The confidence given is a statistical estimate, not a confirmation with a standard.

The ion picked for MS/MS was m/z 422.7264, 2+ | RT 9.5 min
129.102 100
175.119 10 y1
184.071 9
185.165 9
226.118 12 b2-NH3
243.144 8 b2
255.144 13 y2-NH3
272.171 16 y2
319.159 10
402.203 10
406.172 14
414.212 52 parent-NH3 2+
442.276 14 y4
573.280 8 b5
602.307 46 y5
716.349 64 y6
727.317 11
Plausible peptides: {"KNC[Carbamidomethyl]GIPR": "99%"}
Modifications: carbamidomethylation on C3
Molecular formula: C34H61N13O10S
Calculated monoisotopic mass: 843.4385 Da
Backbone bonds with an ion: 5 of 6
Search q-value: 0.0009
Residues whose order the peaks leave open: G4-I5

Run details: The protease here was trypsin. The mass spectrometer was Orbitrap Astral.